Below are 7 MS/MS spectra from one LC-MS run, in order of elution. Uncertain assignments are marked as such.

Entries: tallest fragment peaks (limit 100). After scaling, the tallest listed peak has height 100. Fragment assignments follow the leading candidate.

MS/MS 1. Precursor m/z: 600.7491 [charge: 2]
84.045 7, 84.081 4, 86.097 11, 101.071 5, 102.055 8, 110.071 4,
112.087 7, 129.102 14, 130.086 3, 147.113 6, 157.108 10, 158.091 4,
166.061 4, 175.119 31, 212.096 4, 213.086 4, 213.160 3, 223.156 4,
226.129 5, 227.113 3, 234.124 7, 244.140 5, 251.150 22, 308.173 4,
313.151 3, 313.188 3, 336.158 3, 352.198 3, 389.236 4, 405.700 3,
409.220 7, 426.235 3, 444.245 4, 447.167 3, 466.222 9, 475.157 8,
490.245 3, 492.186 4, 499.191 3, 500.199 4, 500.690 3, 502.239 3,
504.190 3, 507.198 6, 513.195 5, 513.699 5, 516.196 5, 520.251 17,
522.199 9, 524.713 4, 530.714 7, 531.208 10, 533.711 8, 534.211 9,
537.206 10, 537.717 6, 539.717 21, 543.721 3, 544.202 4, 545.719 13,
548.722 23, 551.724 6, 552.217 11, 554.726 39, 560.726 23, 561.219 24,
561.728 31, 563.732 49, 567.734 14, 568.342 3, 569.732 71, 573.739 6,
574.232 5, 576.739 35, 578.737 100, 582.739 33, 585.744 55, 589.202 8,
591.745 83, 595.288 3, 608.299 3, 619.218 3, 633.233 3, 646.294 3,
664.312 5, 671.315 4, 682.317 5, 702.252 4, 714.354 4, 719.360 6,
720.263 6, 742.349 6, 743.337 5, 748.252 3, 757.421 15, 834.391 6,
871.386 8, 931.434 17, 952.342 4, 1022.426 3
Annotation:
175.119	y1
409.220	y3
633.233	y5
720.263	y6
251.150	b2
352.198	b3
313.151	b6^2
513.699	b9^2
157.108	y1-H2O
158.091	y1-NH3
244.140	y2-H2O
702.252	y6-H2O
223.156	a2
591.745	parent-H2O^2
84.045	imm(E-H2O)
86.097	imm(L/I)
102.055	imm(E)
110.071	imm(H)
112.087	imm(R-NH3)
Possible identities:
1. LHTESGEFSR, carrying a calcium ion in place of two protons (+37.947 Da) at an undetermined site (0.75)

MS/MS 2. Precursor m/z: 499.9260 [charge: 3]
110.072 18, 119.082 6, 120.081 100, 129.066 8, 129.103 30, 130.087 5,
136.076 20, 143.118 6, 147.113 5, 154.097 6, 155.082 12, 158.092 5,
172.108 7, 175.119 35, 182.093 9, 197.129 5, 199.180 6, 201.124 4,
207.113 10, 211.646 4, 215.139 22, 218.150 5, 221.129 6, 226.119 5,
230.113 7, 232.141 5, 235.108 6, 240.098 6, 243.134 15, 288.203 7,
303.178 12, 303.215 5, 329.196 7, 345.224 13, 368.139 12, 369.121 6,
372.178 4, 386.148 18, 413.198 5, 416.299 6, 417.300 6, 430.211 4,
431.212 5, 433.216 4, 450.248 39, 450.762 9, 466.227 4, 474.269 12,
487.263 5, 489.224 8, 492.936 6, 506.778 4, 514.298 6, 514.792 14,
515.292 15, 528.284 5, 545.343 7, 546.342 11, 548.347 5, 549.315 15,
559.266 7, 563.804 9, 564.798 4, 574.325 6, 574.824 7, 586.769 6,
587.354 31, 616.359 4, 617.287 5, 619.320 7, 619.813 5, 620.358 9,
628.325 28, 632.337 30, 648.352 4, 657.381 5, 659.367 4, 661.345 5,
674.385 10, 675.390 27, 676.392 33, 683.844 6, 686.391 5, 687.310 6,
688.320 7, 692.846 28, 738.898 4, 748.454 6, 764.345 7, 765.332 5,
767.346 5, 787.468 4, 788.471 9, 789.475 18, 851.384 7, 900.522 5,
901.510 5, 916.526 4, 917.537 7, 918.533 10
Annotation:
175.119	y1
232.141	y2
303.178	y3
450.248	y4
549.315	y5
620.358	y6
748.454	y7
528.284	y10^2
563.804	y11^2
628.325	y12^2
692.846	y13^2
243.134	b2
372.178	b3
158.092	y1-NH3
433.216	y4-NH3
619.320	y12-H2O^2
619.813	y12-NH3^2
683.844	y13-H2O^2
466.227	b9-H2O^2
215.139	a2
120.081	imm(F)
Possible identities:
1. IEEALGDKAVFAGR with a sodium ion in place of a proton (+21.982 Da); the site is not settled (0.90)

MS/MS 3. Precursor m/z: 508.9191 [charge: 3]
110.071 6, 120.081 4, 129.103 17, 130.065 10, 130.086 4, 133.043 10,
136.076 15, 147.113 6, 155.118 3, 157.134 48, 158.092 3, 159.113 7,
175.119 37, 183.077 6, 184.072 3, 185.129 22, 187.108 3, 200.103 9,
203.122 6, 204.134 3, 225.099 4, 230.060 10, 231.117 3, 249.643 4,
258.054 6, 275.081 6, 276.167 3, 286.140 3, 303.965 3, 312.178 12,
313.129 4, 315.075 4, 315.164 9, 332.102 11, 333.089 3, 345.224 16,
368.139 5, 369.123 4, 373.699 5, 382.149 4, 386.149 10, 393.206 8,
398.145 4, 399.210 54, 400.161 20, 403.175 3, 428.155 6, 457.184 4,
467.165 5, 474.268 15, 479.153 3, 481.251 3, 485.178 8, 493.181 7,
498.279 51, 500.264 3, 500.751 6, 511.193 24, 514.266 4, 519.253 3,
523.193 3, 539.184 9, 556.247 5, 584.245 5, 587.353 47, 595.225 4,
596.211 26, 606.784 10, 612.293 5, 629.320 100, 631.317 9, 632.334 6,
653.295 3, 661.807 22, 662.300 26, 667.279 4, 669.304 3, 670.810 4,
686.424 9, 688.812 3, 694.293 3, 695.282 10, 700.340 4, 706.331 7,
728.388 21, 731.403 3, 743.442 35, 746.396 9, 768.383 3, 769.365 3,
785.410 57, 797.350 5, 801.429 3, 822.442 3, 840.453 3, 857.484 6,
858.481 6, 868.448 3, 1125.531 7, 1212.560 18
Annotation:
175.119	y1
312.178	y2
399.210	y3
498.279	y4
249.643	y4^2
629.320	y5
315.164	y5^2
728.388	y6
785.410	y7
393.206	y7^2
1125.531	y10
1212.560	y11
606.784	y11^2
670.810	y12^2
706.331	y13^2
185.129	b2
158.092	y1-NH3
481.251	y4-NH3
612.293	y5-NH3
768.383	y7-NH3
661.807	y12-H2O^2
662.300	y12-NH3^2
157.134	a2
159.113	internal-VS-CO
187.108	internal-VS
200.103	internal-AQ
203.122	internal-VM-CO
225.099	internal-SH
231.117	internal-VM
398.145	internal-N(-nh3)GWG
428.155	internal-SN(-nh3)GW
110.071	imm(H)
Possible identities:
1. LAQSN(-nh3)GWGVMVSHR (0.70)

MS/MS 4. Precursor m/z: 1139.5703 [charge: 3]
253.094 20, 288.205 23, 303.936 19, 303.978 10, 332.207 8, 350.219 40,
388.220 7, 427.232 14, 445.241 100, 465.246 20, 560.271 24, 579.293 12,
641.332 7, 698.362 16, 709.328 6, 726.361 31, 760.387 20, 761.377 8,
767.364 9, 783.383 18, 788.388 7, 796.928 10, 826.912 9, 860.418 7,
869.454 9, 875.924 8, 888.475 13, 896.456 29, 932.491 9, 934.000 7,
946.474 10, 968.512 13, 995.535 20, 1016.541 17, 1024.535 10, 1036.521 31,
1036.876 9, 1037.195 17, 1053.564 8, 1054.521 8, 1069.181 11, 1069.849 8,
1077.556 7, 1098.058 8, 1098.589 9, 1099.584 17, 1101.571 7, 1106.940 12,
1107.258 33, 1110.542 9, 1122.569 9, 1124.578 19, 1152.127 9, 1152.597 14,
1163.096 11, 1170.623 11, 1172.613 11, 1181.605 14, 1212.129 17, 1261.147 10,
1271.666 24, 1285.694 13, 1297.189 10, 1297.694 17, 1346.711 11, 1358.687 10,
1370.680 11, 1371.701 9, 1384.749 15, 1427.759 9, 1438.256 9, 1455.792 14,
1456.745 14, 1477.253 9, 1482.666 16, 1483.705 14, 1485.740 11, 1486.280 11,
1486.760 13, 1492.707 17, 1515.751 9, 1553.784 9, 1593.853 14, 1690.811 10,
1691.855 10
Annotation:
388.220	y4
445.241	y5
560.271	y6
760.387	y8
888.475	y9
1016.541	y10
1553.784	y15
1690.811	y16
1261.147	y24^2
350.219	b3
465.246	b4
579.293	b5
726.361	b6
783.383	b7
896.456	b8
995.535	b9
1124.578	b10
1181.605	b11
932.491	b17^2
1024.535	b19^2
1486.760	b27^2
427.232	y5-H2O
641.332	y7-H2O
1099.584	y11-H3PO4
1170.623	y12-H3PO4
1271.666	y13-H3PO4
1384.749	y14-H3PO4
1455.792	y15-H3PO4
796.928	y16-H3PO4^2
1098.058	y22-H3PO4^2
1212.129	y24-H3PO4^2
1297.189	y26-H3PO4^2
1427.759	y28-H3PO4^2
332.207	b3-H2O
709.328	b6-NH3
1101.571	b21-H2O^2
1370.680	b25-H2O^2
698.362	a6
253.094	internal-HD
1297.694	y26-H3PO4^2 isotope
Possible identities:
1. VIHDNFGIVEGLMTTVHAITAT(ph)QKTVDGPSGK (0.90)
2. VIHDNFGIVEGLMTTVHAIT(ph)ATQKTVDGPSGK (0.10)
These differ only in where the modification sits.
Chemical formula: C146H239N40O50PS | Precursor error: +1.3 ppm | Intensity explained: 56% | Bonds covered: 18 of 31

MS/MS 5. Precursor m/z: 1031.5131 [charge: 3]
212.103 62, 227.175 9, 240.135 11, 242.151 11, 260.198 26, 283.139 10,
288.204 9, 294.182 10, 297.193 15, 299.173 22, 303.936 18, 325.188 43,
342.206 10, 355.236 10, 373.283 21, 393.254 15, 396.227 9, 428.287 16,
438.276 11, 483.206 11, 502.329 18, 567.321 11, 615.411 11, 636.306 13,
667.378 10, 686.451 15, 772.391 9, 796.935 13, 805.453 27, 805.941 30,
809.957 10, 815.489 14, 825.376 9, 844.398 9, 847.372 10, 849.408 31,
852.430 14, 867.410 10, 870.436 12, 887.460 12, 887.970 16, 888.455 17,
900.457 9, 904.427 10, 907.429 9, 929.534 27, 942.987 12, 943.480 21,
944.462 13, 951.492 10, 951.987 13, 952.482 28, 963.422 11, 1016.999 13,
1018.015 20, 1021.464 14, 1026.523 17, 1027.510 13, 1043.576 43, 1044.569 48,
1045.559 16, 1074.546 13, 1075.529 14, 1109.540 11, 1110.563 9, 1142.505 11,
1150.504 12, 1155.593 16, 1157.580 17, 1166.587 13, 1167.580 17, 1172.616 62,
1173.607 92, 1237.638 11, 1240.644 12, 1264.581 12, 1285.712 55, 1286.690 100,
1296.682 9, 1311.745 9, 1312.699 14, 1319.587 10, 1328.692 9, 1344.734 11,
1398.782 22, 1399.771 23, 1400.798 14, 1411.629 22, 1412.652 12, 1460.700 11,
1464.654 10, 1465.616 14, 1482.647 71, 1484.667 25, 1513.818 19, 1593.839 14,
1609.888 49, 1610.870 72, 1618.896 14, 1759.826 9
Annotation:
260.198	y2
373.283	y3
502.329	y4
615.411	y5
686.451	y6
815.489	y7
929.534	y8
1044.569	y9
1173.607	y10
1286.690	y11
1399.771	y12
1513.818	y13
1610.870	y14
805.941	y14^2
636.306	b6
849.408	b8
1021.464	b10
1150.504	b11
1411.629	b14
1482.647	b15
847.372	b17^2
1155.593	y10-H2O
1593.839	y14-NH3
796.935	y14-H2O^2
1464.654	b15-H2O
1465.616	b15-NH3
212.103	internal-PN
227.175	internal-IL
283.139	internal-APN
325.188	internal-PNI
396.227	internal-APNI
438.276	internal-PNIL
Possible identities:
1. YGKDATNVGDEGGFAPNILEN(deam)NEALELLK (0.85)
Chemical formula: C135H210N34O49 | Precursor error: +6.1 ppm | Intensity explained: 46% | Bonds covered: 18 of 28

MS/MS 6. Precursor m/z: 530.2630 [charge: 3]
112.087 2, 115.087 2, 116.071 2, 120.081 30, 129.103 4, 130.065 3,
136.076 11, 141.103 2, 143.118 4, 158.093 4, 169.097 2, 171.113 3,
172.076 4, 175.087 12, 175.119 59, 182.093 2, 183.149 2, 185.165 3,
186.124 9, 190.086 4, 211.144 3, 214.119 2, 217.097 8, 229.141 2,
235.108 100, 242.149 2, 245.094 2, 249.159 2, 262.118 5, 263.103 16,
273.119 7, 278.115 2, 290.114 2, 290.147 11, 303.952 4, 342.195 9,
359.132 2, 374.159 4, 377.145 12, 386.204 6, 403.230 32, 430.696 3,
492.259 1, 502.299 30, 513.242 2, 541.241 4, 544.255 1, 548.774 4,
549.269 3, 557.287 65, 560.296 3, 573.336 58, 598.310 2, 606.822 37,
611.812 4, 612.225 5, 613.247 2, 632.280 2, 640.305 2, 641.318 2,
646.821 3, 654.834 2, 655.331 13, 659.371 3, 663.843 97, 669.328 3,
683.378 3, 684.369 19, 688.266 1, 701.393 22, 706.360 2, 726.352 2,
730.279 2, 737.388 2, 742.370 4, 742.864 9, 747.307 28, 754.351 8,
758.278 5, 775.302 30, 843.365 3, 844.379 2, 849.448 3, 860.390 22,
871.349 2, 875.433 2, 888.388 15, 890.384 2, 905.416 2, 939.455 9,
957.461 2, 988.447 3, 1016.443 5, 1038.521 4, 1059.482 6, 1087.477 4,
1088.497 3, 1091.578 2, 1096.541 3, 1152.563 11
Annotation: no ion series assigned
Possible identities: no reliable match

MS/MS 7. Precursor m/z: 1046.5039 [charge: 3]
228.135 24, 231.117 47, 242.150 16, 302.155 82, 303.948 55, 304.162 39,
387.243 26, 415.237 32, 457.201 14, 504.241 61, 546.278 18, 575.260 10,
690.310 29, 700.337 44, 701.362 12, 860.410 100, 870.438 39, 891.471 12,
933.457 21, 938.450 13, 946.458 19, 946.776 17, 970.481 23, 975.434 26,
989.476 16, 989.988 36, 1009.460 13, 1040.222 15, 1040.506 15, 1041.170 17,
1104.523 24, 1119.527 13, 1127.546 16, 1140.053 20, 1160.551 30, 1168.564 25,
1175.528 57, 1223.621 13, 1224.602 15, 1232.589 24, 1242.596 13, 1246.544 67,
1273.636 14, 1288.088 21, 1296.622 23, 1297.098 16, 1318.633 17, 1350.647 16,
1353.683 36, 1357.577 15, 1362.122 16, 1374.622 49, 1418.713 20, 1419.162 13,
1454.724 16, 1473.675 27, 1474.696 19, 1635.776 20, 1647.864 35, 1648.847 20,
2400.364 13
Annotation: no ion series assigned
Possible identities: unidentified

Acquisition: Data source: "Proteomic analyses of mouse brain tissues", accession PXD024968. The sample comes from Mus musculus. The study examines brain proteome changes in a creatine transporter (Slc6a8) knockout mouse model of creatine transporter deficiency and the effect of intranasal dodecyl creatine ester treatment. Label-free proteomics was done on cortex, hippocampus, cerebellum, brain stem and muscle from wild-type, vehicle-treated knockout and treated knockout mice (8 per group). This run set holds vehicle-treated knockout and wild-type mice. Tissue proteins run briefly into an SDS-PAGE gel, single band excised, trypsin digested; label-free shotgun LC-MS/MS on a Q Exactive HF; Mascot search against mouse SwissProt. Digestion was done with trypsin. Spectra were recorded on Q Exactive HF using HCD fragmentation.